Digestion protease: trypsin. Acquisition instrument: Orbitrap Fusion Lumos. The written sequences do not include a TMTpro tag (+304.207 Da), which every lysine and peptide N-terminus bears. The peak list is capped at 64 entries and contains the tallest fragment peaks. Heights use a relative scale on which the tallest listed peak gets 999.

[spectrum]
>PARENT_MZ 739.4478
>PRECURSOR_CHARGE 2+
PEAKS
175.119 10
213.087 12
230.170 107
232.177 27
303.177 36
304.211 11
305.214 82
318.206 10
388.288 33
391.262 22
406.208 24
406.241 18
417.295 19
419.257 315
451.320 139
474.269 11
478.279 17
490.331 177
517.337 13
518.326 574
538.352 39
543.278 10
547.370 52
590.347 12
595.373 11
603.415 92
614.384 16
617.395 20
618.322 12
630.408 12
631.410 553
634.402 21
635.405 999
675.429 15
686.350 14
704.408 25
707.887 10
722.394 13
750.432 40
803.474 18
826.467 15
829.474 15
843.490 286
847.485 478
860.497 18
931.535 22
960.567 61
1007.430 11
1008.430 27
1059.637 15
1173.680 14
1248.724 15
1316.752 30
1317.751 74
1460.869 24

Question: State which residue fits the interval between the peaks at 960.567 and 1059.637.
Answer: Gap of 99.070 observed, consistent with residue mass 99.068 for valine (V).

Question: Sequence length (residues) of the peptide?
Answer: The peptide has 8 residues.

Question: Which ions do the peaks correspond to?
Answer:
internal PD: 213.087
intact tag: 305.214
a1: 391.262
b1: 419.257
y1: 451.320
a2: 490.331
b2: 518.326
y2: 538.352
a3: 603.415
b3-NH3: 614.384
y3-H2O: 617.395
b3: 631.410
y3: 635.405
y4: 750.432
b5-NH3: 826.467
y5-H2O: 829.474
b5: 843.490
y5: 847.485
y6: 960.567
y7: 1059.637

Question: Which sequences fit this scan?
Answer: NVIPDPSK
Confidence in the match: 99%

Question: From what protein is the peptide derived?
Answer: N(4)-(beta-N-acetylglucosaminyl)-L-asparaginase (Aga, Q64191), residues 170 to 177.

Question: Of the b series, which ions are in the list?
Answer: b1, b2, b3 and b5.

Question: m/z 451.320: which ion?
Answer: The peak at m/z 451.320 is y1: the last residue (K), charge 1+.

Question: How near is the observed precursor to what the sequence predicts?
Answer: The calculated m/z is 739.4471, so the error is +0.9 ppm.